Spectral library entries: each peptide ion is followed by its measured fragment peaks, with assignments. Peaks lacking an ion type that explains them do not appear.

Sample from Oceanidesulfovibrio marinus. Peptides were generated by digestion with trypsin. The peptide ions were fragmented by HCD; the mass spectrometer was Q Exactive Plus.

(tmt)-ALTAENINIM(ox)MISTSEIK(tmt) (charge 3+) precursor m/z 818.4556
228.13 <154> "internal NI"
230.17 <288> "intact tag"
261.13 <134> "internal IM(ox)"
279.08 <116> "internal M(ox)M"
375.17 <179> "internal NIM(ox)"
376.28 <999> "y1"
392.17 <179> "internal IM(ox)M"
489.36 <562> "y2"
586.38 <98> "b4"
618.40 <231> "y3"
705.43 <383> "y4"
715.42 <161> "b5"
806.48 <262> "y5"
829.46 <403> "b6"
893.51 <650> "y6"
942.55 <318> "b7"
1006.60 <178> "y7"
1056.59 <337> "b8"
1137.64 <138> "y8"
1169.67 <167> "b9"
Confidence: 98%

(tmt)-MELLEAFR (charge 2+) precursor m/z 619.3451
102.06 <189> "E immonium"
120.08 <880> "F immonium"
158.09 <235> "y1-NH3"
175.12 <999> "y1"
230.17 <919> "intact tag"
305.16 <236> "y2-NH3"
333.21 <121> "a1"
361.21 <197> "b1"
376.20 <103> "y3-NH3"
393.22 <521> "y3"
490.25 <205> "b2"
603.34 <335> "b3"
610.34 <115> "parent-H2O++"
716.42 <299> "b4"
748.44 <170> "y6"
845.46 <459> "b5"
877.48 <206> "y7"
916.50 <353> "b6"
1063.56 <119> "b7"
Confidence: 99%

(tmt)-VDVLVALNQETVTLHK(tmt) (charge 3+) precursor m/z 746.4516
110.07 <148> "H immonium"
230.17 <339> "intact tag"
243.11 <138> "internal NQ"
257.17 <315> "y2++"
313.71 <129> "y3++"
364.24 <213> "y4++"
376.27 <763> "y1"
413.77 <290> "y5++"
444.27 <116> "b2"
464.30 <117> "y6++"
513.33 <999> "y2"
543.33 <148> "b3"
626.42 <296> "y3"
656.42 <343> "b4"
727.47 <528> "y4"
740.77 <181> "parent-NH3+++"
755.49 <509> "b5"
826.52 <779> "b6"
927.58 <224> "y6"
939.61 <331> "b7"
1053.65 <151> "b8"
1056.63 <123> "y7"
Confidence: 99%